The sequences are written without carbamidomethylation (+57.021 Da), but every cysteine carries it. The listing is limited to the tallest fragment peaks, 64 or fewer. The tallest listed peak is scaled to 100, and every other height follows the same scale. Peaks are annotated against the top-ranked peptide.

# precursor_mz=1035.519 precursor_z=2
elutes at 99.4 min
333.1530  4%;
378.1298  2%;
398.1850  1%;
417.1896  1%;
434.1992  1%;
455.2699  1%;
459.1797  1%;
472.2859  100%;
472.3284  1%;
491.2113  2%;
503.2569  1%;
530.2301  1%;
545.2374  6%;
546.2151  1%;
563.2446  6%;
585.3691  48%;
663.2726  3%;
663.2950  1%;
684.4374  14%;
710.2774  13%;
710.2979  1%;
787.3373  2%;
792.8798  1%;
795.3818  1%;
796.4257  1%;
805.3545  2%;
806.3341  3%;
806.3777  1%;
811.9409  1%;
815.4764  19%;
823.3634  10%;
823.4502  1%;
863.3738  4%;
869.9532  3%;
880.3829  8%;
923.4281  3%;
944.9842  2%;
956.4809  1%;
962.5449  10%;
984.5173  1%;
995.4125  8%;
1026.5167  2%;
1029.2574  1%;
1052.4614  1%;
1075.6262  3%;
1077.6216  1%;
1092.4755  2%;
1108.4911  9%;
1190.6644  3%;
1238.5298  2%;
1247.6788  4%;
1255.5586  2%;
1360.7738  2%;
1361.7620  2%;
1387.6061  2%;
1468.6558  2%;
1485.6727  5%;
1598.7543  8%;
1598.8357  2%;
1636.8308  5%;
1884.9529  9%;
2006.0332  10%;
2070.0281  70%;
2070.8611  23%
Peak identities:
472.2859 y4
585.3691 y5
684.4374 y6
815.4764 y7
962.5449 y8
1075.6262 y9
1190.6644 y10
1247.6788 y11
1360.7738 y12
1636.8308 y14
1884.9529 y16
333.1530 b3
434.1992 b4
563.2446 b5
710.2774 b6
823.3634 b7
880.3829 b8
995.4125 b9
1108.4911 b10
1255.5586 b11
1485.6727 b13
1598.7543 b14
545.2374 b5-H2O
546.2151 b5-NH3
805.3545 b7-H2O
806.3341 b7-NH3
1238.5298 b11-NH3
1468.6558 b13-NH3
1026.5167 parent-H2O++
2070.0281 parent
378.1298 internal TEM(+15.99)
491.2113 internal TEM(+15.99)L
Peptide candidates:
1. NAFTEM(+15.99)LGDLFMVIPSIR	99%
Elemental formula: C93H148N22O27S2; Calculated mass: 2069.0326 Da; Explained intensity: 83%; Neutral mass: 2069.023 Da

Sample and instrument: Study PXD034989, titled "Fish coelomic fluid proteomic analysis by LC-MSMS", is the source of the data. Enzyme used for proteolysis: trypsin. The peptides were measured on timsTOF Pro.